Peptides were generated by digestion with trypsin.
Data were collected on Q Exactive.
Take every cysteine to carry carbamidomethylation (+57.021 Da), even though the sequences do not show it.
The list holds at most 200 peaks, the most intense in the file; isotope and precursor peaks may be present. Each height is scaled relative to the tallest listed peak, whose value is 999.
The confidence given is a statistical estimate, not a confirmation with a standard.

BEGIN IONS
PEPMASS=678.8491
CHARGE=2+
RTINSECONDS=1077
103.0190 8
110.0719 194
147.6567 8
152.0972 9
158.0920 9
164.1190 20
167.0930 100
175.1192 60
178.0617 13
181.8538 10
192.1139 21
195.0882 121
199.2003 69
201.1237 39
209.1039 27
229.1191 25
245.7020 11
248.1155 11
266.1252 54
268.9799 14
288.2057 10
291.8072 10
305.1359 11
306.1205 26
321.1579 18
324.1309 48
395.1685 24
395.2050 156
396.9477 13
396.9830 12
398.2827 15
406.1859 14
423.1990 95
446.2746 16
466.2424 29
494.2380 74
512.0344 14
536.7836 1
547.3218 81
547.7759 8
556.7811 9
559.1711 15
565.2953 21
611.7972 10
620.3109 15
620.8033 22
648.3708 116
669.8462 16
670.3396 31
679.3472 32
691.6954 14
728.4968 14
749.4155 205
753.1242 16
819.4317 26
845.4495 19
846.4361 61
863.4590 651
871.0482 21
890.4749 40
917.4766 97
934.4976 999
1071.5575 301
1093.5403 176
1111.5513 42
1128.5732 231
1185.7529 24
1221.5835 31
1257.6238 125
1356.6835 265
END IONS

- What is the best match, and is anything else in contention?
  - VEGHANTTTGTLR (confidence 0.99)

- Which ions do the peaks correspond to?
  y9 (934.4976); y8 (863.4590); y10 (1071.5575); parent (1356.6835); y11 (1128.5732); y7 (749.4155); imm. H (110.0719); a4 (395.2050); y12 (1257.6238); int GH (195.0882); y6 (648.3708); int GH-CO (167.0930); y9-NH3 (917.4766); b4 (423.1990); y5 (547.3218); b5 (494.2380); y8-NH3 (846.4361); y1 (175.1192); int GHA (266.1252); int EGH (324.1309); y11-NH3 (1111.5513); a2 (201.1237); parent-NH3²⁺ (670.3396); a5 (466.2424); int HA (209.1039); int EGH-H2O (306.1205); b2 (229.1191); int EGHA (395.1685); y12-NH3²⁺ (620.8033); y8-H2O (845.4495); y4 (446.2746); parent-H2O²⁺ (669.8462); y12-H2O²⁺ (620.3109); y2 (288.2057); y1-NH3 (158.0920)

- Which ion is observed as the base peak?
  The peak at m/z 934.4976 is y9: the last 9 residues (ANTTTGTLR), charge 1+.

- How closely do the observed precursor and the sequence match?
  The theoretical value, m/z 678.8469, yields a relative error of +3.2 ppm.

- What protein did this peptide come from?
  OmpA family protein (FUT82_09680, A0AAE6ITW8, Treponema phagedenis), residues 1272 to 1284; the same sequence is also encoded elsewhere (other genes: 1).

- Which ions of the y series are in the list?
  y1, y2, y4, y5, y6, y7, y8, y9, y10, y11 and y12.